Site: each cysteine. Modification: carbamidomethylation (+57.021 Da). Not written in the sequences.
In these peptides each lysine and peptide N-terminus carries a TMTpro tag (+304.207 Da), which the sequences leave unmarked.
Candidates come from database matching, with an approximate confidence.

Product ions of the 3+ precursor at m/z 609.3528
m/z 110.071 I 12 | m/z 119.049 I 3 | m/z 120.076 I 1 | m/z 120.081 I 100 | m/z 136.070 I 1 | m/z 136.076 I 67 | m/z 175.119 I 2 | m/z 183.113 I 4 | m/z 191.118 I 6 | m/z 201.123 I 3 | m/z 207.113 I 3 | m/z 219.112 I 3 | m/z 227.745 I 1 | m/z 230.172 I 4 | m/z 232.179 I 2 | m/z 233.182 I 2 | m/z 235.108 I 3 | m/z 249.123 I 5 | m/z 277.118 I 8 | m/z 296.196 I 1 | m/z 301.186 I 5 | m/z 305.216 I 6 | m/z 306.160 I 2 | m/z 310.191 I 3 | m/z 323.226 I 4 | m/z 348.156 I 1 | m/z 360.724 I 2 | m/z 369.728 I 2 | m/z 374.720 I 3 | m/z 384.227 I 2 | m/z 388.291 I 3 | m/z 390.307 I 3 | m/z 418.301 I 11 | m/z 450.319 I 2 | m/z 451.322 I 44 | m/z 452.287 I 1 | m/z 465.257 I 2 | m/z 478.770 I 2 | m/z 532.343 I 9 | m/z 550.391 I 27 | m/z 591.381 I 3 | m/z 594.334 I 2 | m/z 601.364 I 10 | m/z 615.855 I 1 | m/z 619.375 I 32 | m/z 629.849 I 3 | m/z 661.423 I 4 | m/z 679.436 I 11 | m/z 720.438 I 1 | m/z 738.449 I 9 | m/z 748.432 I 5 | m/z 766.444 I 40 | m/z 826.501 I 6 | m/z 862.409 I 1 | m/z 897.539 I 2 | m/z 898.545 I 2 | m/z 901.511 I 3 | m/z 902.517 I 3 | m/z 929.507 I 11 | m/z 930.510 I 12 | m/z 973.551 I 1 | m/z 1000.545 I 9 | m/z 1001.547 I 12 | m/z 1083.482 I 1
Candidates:
* INSFYAFEVK, probability 0.99
Elemental formula: C75[13C]14H134N14[15N]4O22
Monoisotopic mass: 1825.0271 Da
Share of listed intensity explained: 83%
Cleavages seen: 9 of 9
Measured neutral mass: 1825.037 Da
Labelled peaks:
ion	m/z
y1 +K	451.32
y2 +V	550.39
y3 +E	679.44
y4 +F	826.50
y5 +A	897.54
b1 +I	418.30
b2 +N	532.34
b3 +S	619.38
b4 +F	766.44
b5 +Y	929.51
b6 +A	1000.55
y3-18	661.42
b3-18	601.36
b4-18	748.43
a1	390.31
a3	591.38
a4	738.45
a5	901.51
int(AF-28)	191.12
int(SF-28)	207.11
int(AF)	219.11
int(SF)	235.11
int(FE-28)	249.12
int(FE)	277.12
int(AFE)	348.16
Imm-F	120.08
Imm-Y	136.08
tag ion	305.22
y5 M+1	898.55
b5 M+1	930.51

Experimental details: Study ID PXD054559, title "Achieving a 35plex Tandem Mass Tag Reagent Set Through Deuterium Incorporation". Origin (species): Homo sapiens. The sample was digested using trypsin. Fragmentation was done with HCD.